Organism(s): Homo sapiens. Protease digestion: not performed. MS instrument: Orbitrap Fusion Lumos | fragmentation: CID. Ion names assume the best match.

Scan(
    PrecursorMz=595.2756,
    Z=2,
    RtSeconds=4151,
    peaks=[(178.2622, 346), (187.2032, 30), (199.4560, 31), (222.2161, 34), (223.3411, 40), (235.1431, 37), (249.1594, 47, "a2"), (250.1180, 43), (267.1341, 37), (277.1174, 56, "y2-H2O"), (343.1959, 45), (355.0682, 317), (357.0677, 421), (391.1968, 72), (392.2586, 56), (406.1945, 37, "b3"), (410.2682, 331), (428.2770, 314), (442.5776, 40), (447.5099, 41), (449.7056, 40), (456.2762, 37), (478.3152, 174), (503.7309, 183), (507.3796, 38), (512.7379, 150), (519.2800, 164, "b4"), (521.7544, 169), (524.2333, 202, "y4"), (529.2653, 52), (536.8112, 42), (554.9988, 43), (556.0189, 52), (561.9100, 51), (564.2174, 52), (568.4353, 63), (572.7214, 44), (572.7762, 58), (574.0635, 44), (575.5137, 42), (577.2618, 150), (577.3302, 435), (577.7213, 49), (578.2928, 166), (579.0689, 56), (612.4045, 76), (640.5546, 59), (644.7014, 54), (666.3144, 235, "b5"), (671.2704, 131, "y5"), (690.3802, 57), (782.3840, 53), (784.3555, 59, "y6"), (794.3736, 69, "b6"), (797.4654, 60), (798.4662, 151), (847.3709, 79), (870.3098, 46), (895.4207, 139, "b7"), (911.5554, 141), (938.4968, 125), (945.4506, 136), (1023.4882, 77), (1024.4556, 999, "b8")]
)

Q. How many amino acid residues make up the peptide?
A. 9 amino acid residues.

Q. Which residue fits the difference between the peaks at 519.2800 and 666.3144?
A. The spacing of 147.0344 matches methionine (M) with oxidation, whose residue mass is 147.0354.

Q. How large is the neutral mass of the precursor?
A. Using (m/z − 1.00728) × 2, the mass is 1188.537 Da.

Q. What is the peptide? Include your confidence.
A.
1. IYELM(ox)QTEF [0.99]